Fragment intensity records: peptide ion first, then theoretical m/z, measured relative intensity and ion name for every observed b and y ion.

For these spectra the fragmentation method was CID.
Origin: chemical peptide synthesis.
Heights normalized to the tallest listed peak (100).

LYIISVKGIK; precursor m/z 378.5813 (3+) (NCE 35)
277.155=14 b2
316.211=1 y6++
372.753=6 y7++
429.295=100 y8++
510.826=26 y9++
631.414=5 y6
744.498=1 y7

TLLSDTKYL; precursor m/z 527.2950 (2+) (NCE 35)
215.139=41 b2
262.658=2 y4++
295.165=15 y2
328.223=17 b3
415.255=6 b4
420.229=10 y7++
423.260=5 y3
461.748=12 b8++
476.771=7 y8++
631.330=5 b6
639.335=14 y5
726.367=52 y6
759.425=18 b7
839.451=100 y7
922.488=26 b8

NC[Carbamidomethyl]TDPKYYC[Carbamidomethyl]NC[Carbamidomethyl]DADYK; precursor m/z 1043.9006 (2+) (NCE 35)
310.176=12 y2
425.203=2 y3
491.155=26 b4
496.240=8 y4
611.267=3 y5
716.303=3 b6
738.771=1 b11++
750.300=2 y11++
771.298=3 y6
798.827=76 y12++
856.340=2 y13++
879.367=7 b7
885.341=6 y7
889.316=5 b14++
906.864=5 y14++
970.848=5 b15++
986.879=6 y15++
1202.460=3 b9
1208.435=21 y9
1316.503=2 b10
1371.498=23 y10
1476.534=1 b11
1499.593=2 y11
1591.561=10 b12
1596.646=100 y12
1662.598=2 b13
1711.673=3 y13
1777.625=28 b14
1812.720=2 y14

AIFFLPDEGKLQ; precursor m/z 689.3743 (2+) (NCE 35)
260.160=2 y2
332.197=6 b3
393.703=1 y7++
445.277=5 y4
479.265=22 b4
523.779=2 y9++
574.320=5 y5
592.349=44 b5
597.314=16 y10++
616.340=5 b11++
786.399=100 y7
899.483=14 y8
933.472=4 b8
1046.552=10 y9
1118.588=4 b10
1193.620=2 y10
1231.672=8 b11

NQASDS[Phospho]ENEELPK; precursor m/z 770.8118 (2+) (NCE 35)
243.109=42 b2
244.166=57 y2
314.146=35 b3
357.250=89 y3
365.193=10 y6++
401.178=30 b4
486.292=26 y4
513.213=13 y8++
516.205=17 b5
570.726=6 y9++
614.242=22 y10++
615.335=30 y5
649.761=16 y11++
683.203=12 b6
713.790=74 y12++
729.378=31 y6
812.246=4 b7
858.420=4 y7
926.289=13 b8
1025.419=24 y8
1055.331=16 b9
1140.446=15 y9
1184.374=27 b10
1227.478=59 y10
1297.458=63 b11
1298.515=100 y11
1394.511=3 b12

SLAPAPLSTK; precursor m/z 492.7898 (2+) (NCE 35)
201.123=32 b2
272.160=40 b3
273.168=5 y5++
357.213=41 y7++
392.732=75 y8++
440.250=2 b5
545.329=5 y5
616.366=2 y6
713.419=100 y7
784.456=32 y8

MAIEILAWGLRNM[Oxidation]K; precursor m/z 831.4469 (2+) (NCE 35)
294.148=12 y2
316.169=9 b3
408.191=11 y3
445.212=28 b4
460.742=3 y7++
496.261=3 y8++
552.803=10 y9++
558.296=28 b5
564.292=34 y4
609.345=14 y10++
627.855=10 b11++
671.380=27 b6
673.866=15 y11++
677.376=16 y5
684.876=9 b12++
730.408=26 y12++
734.398=100 y6
742.417=33 b7
758.394=12 b13++
765.927=16 y13++
920.477=95 y7
928.496=26 b8
985.518=20 b9
991.514=88 y8
1098.602=7 b10
1104.598=64 y9
1217.682=17 y10
1254.703=33 b11
1346.725=9 y11
1368.746=37 b12
1515.781=20 b13

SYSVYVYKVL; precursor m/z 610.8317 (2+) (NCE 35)
231.170=39 y2
251.103=18 b2
311.202=6 y5++
338.135=12 b3
359.265=39 y3
392.734=8 y6++
437.203=12 b4
442.268=7 y7++
485.784=9 y8++
495.750=35 b8++
522.329=85 y4
545.284=90 b9++
567.316=10 y9++
600.266=15 b5
621.397=34 y5
699.335=25 b6
784.460=100 y6
862.398=27 b7
883.529=15 y7
970.561=36 y8
990.493=79 b8
1089.562=39 b9

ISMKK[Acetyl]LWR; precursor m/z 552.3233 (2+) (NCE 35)
175.119=5 y1
201.123=6 b2
230.633=2 b4++
315.686=2 b5++
332.164=1 b3
361.198=18 y2
372.228=1 b6++
386.745=9 y5++
452.265=63 y6++
460.259=7 b4
465.267=3 b7++
474.282=29 y3
495.781=100 y7++
630.364=10 b5
644.388=47 y4
743.448=13 b6
772.483=19 y5
903.523=16 y6
929.528=12 b7
990.555=7 y7

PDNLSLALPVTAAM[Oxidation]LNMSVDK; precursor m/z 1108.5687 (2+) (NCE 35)
327.130=1 b3
440.214=3 b4
527.246=1 b5
579.281=1 y5
640.330=2 b6
648.320=1 y12++
693.324=8 y6
696.847=4 y13++
711.367=8 b7
788.907=7 y15++
806.408=13 y7
824.451=19 b8
921.504=2 b9
953.443=5 y8
1002.529=2 y19++
1020.572=4 b10
1024.480=5 y9
1060.042=2 y20++
1095.517=3 y10
1192.657=2 b12
1196.565=7 y11
1295.633=2 y12
1392.686=100 y13
1410.730=2 b14
1505.770=19 y14
1576.807=13 y15
1689.891=3 y16
1768.897=1 b17
1776.923=4 y17

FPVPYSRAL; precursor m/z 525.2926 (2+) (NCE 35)
245.128=20 b2
344.197=22 b3
353.698=15 y6++
403.232=15 y7++
446.272=3 y4
451.758=6 y8++
459.745=4 b8++
609.336=4 y5
706.388=100 y6
805.457=13 y7

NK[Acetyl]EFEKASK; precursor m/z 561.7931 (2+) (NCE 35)
217.142=1 y4++
234.145=11 y2
281.663=2 y5++
285.156=60 b2
305.182=17 y3
414.198=26 b3
419.719=2 y7++
433.277=32 y4
445.224=2 b7++
488.740=4 b8++
504.772=50 y8++
690.309=20 b5
709.388=49 y6
818.404=4 b6
838.430=100 y7
889.441=19 b7
976.473=23 b8
1008.536=1 y8